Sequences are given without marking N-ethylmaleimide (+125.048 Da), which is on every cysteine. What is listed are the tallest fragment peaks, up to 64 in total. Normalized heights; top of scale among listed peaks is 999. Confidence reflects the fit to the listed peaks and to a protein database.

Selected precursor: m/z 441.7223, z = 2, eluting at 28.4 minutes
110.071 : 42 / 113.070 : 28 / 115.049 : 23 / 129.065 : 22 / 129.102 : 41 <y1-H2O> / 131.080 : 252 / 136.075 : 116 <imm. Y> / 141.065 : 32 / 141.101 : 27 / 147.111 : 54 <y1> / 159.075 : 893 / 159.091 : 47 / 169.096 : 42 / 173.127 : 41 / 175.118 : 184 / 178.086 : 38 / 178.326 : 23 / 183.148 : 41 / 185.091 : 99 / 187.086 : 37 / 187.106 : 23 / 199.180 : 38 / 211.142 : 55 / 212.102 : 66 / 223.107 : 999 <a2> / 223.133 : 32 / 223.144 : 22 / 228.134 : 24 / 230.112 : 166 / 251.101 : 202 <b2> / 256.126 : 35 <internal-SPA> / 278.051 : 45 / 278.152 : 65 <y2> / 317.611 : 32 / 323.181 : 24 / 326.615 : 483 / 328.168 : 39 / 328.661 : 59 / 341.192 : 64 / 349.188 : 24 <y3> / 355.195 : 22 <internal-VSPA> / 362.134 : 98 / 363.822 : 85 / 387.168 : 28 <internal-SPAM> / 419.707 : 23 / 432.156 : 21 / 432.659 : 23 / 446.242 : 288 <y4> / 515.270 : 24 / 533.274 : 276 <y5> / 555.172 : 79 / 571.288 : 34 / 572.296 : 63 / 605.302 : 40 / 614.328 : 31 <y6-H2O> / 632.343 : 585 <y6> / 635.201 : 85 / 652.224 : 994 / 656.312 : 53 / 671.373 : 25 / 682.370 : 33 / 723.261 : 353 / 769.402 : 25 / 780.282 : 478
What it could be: {"SYVSPAMK": 0.99}
PTMs: none; Error: -1.9 ppm; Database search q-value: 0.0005; Measured neutral mass: 881.430 Da; Specificity: one end was not made by the enzyme

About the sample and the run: Species listed for the study: Yarrowia lipolytica and Rhodotorula toruloides. Sample conditions: strain: IFO0880; material: cells; method: label-free data-dependent acquisition, Orbitrap Fusion Lumos. Proteins were proteolysed with trypsin. Peptides were fragmented with HCD.